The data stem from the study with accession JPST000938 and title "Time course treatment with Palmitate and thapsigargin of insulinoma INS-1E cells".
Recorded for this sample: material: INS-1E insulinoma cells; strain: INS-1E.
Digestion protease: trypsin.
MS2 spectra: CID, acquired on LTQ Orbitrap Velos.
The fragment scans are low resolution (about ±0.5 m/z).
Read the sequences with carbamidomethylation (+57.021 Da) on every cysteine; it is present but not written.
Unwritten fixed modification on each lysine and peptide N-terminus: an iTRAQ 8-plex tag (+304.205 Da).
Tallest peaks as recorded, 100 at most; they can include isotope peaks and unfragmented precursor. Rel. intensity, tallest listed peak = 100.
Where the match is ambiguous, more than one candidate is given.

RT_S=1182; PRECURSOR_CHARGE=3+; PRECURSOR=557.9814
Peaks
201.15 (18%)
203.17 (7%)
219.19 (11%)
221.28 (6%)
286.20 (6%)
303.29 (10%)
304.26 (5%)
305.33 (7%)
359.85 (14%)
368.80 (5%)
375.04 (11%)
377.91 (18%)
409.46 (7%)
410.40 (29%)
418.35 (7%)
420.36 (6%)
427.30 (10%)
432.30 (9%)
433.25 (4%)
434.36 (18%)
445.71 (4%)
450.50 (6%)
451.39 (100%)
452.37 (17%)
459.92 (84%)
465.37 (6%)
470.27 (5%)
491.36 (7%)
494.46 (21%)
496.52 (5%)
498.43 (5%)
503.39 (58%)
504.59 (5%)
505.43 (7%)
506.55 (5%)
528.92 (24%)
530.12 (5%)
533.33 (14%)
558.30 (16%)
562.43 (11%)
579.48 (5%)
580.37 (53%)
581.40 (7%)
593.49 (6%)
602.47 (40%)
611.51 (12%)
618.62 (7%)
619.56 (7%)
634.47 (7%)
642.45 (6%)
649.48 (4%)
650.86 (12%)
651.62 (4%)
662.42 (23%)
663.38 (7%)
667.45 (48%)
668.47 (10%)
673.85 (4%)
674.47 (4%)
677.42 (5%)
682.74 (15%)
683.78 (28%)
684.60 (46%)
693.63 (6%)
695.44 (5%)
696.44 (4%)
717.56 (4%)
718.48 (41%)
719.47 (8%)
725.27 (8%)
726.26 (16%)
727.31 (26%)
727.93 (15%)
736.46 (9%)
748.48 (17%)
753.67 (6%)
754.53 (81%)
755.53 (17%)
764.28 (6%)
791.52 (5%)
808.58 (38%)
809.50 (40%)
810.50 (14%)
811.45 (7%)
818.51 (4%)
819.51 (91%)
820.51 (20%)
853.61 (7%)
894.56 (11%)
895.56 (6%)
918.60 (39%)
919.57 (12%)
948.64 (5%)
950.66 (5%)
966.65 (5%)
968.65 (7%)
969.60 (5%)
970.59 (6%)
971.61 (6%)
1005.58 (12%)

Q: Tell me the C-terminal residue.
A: K, lysine.

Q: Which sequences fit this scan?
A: {"EVTGGAVSSEK": "99%"}

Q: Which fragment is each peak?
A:
m/z 375.04: b5^2
m/z 377.91: y4^2
m/z 410.40: b6^2
m/z 427.30: y5^2
m/z 434.36: b1
m/z 451.39: y1
m/z 452.37: y1 isotope
m/z 459.92: b7^2
m/z 491.36: y7^2
m/z 494.46: b8-H2O^2
m/z 503.39: b8^2
m/z 505.43: a2
m/z 533.33: b2
m/z 562.43: y2-H2O
m/z 580.37: y2
m/z 581.40: y2 isotope
m/z 602.47: b10-H2O^2
m/z 634.47: b3
m/z 649.48: y3-H2O
m/z 667.45: y3
m/z 668.47: y3 isotope
m/z 736.46: y4-H2O
m/z 748.48: b5
m/z 754.53: y4
m/z 755.53: y4 isotope
m/z 819.51: b6
m/z 820.51: b6 isotope
m/z 853.61: y5
m/z 918.60: b7
m/z 919.57: b7 isotope
m/z 1005.58: b8

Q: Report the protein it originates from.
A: Conserved oligomeric Golgi complex subunit 2 (Cog2, A6KJ08, Rattus norvegicus), residues 292 to 302.